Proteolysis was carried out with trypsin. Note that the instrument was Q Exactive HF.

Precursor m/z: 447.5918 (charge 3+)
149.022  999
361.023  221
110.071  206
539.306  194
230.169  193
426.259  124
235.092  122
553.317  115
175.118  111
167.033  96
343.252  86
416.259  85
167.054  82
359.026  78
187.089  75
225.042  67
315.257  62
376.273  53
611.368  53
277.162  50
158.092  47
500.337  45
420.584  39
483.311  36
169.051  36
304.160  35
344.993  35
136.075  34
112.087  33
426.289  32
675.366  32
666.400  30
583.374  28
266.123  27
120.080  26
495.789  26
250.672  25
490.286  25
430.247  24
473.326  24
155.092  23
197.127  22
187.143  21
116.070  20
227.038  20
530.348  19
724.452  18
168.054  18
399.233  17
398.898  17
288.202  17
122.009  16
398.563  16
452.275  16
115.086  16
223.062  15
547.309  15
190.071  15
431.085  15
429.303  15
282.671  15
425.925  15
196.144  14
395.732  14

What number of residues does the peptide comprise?
9 residues in total.

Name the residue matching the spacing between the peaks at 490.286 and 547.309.
The separation is 57.023, consistent with glycine (G) at residue mass 57.021.

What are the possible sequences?
(tmt)-LM(ox)GQIHQLR (99%)

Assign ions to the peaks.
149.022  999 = ?
361.023  221 = ?
110.071  206 = immonium H
539.306  194 = ?
230.169  193 = tag ion
426.259  124 = precursor-CH4SO+++
235.092  122 = ?
553.317  115 = y4
175.118  111 = y1
167.033  96 = ?
343.252  86 = b1
416.259  85 = y3
167.054  82 = ?
359.026  78 = ?
187.089  75 = ?
225.042  67 = ?
315.257  62 = a1
376.273  53 = ?
611.368  53 = b4-CH4SO
277.162  50 = y4++
158.092  47 = y1-NH3
500.337  45 = ?
420.584  39 = ?
483.311  36 = b3-CH4SO
169.051  36 = ?
304.160  35 = ?
344.993  35 = ?
136.075  34 = ?
112.087  33 = immonium R-NH3
426.289  32 = b2-CH4SO
675.366  32 = b4
666.400  30 = y5
583.374  28 = ?
266.123  27 = ?
120.080  26 = ?
495.789  26 = ?
250.672  25 = ?
490.286  25 = b2
430.247  24 = ?
473.326  24 = ?
155.092  23 = ?
197.127  22 = ?
187.143  21 = ?
116.070  20 = ?
227.038  20 = ?
530.348  19 = ?
724.452  18 = b5-CH4SO
168.054  18 = ?
399.233  17 = y3-NH3
398.898  17 = ?
288.202  17 = y2
122.009  16 = ?
398.563  16 = ?
452.275  16 = ?
115.086  16 = ?
223.062  15 = ?
547.309  15 = b3
190.071  15 = ?
431.085  15 = ?
429.303  15 = ?
282.671  15 = ?
425.925  15 = ?
196.144  14 = ?
395.732  14 = ?

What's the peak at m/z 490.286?
It is b2 at m/z 490.286: the first 2 residues (LM), charge 1+.

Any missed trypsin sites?
Count: 0.

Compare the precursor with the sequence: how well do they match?
Against the calculated m/z of 447.5939, the error is -4.6 ppm.